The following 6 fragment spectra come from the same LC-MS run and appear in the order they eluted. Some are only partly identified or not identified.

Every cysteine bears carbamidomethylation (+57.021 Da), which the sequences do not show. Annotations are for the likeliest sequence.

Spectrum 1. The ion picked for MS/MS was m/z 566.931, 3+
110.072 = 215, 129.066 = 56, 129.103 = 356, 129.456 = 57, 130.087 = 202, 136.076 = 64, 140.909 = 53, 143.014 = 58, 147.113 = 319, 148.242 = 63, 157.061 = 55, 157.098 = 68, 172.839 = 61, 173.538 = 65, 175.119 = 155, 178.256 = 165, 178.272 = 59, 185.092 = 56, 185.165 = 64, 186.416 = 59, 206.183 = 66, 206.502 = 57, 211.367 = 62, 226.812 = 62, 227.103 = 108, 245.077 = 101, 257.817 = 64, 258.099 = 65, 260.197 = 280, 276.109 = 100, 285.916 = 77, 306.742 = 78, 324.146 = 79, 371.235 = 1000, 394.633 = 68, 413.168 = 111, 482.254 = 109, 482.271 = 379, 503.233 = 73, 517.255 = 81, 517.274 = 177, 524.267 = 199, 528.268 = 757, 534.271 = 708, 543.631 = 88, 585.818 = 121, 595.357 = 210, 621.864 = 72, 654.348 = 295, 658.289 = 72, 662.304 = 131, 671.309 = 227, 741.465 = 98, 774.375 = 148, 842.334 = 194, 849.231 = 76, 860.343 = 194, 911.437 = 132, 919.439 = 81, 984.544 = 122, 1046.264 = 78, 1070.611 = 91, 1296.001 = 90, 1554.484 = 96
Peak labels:
m/z 147.113: y1 +K
m/z 260.197: y2 +L
m/z 741.465: y6
m/z 371.235: y6^2+
m/z 984.544: y9 +GAD
m/z 585.818: y10^2+ +W
m/z 654.348: y11^2+ +H
m/z 482.254: y12^3+ +H
m/z 129.103: y1-18
m/z 130.087: y1-17
m/z 157.061: b2-98
m/z 860.343: b8-98
m/z 671.309: b12-98^2+
m/z 534.271: p-98^3+
m/z 482.271: int VRPE
m/z 110.072: imm H
Plausible peptides: {"S(+79.97)SHHWGADVRPELK": 0.55, "SS(+79.97)HHWGADVRPELK": 0.40}

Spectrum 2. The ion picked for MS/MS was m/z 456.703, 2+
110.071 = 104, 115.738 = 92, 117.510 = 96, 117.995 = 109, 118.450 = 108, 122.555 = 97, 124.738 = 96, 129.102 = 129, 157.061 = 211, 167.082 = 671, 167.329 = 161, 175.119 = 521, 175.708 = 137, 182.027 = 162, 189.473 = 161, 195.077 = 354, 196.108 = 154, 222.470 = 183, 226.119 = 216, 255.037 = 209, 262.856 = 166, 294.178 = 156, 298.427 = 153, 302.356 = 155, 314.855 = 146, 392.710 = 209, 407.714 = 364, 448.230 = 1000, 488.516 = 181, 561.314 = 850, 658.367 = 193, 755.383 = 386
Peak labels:
m/z 175.119: y1 +R
m/z 448.230: y3 +SW
m/z 561.314: y4 +L
m/z 658.367: y5 +P
m/z 255.037: b2 +SS(+79.97)
m/z 157.061: b2-98
m/z 407.714: p-98^2+
Plausible peptides: {"SS(+79.97)PLSWR": 0.50, "S(+79.97)SPLSWR": 0.20}

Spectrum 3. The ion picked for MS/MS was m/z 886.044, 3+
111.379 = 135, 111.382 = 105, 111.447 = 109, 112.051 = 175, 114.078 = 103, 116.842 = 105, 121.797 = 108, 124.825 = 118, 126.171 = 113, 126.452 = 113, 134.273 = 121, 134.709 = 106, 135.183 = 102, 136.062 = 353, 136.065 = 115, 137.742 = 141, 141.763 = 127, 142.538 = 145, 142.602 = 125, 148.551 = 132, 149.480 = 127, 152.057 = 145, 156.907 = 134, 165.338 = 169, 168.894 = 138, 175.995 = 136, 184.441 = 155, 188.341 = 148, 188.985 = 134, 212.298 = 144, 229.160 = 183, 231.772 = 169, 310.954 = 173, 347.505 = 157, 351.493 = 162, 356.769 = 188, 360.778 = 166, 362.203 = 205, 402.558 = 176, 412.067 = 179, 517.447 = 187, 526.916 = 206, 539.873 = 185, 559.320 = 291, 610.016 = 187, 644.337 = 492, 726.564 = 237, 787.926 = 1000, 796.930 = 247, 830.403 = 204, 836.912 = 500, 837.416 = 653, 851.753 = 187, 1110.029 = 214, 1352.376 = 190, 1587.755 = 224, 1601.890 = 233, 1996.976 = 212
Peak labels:
m/z 362.203: y3 +SQK
m/z 644.337: y6 +GPQ
m/z 830.403: y8 +GE
Plausible peptides: {"ILGGPAYDQQEDGAS(+79.97)DEGEGPQSQK": 0.50, "ILGGPAY(+79.97)DQQEDGASDEGEGPQSQK": 0.10}

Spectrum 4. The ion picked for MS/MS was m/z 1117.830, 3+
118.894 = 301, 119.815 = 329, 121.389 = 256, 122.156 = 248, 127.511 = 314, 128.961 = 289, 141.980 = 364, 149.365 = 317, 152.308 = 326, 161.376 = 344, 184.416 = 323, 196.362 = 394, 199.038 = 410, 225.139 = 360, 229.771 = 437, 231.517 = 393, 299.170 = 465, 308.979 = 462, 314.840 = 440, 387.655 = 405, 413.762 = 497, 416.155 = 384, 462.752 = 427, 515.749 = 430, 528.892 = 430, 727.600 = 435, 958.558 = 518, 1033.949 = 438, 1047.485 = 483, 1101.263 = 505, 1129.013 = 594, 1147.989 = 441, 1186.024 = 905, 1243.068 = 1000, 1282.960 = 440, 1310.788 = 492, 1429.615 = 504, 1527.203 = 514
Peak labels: none
Plausible peptides: none found

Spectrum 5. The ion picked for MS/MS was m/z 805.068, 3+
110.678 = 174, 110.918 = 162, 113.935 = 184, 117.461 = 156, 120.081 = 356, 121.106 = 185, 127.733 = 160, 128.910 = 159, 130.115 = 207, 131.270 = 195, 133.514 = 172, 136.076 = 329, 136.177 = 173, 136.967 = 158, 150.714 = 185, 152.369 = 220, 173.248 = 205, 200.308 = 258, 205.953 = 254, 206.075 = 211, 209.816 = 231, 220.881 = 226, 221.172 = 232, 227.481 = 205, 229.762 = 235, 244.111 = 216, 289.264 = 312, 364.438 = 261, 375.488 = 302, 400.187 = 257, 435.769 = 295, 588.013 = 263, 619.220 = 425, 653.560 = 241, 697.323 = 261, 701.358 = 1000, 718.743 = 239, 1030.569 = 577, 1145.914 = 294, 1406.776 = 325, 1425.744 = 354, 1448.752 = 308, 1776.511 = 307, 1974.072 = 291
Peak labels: none
Plausible peptides: no peptide assigned

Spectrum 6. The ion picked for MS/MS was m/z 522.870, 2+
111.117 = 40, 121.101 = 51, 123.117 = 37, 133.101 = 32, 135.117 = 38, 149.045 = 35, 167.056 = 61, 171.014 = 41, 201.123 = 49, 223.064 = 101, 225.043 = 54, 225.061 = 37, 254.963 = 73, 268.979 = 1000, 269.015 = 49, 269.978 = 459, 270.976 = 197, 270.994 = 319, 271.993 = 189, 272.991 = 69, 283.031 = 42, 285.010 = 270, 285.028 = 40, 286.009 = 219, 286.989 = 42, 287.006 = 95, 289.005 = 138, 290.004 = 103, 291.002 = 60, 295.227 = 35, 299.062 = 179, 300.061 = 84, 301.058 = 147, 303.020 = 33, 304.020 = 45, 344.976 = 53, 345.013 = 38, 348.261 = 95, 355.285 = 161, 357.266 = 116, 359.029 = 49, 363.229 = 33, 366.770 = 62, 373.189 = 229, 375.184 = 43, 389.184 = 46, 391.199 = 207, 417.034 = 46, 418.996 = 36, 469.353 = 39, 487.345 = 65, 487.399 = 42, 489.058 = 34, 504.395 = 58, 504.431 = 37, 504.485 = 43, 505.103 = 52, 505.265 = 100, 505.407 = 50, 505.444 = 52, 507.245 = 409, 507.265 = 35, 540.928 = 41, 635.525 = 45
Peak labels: none
Plausible peptides: unidentified

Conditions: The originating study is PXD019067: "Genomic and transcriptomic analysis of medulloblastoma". organism=Mus musculus. Sample conditions: material: cerebellar neural progenitor cells (primary culture); extract: phosphopeptides. The enzyme used for digestion was trypsin. The mass spectrometer used for acquisition was LTQ Orbitrap Elite.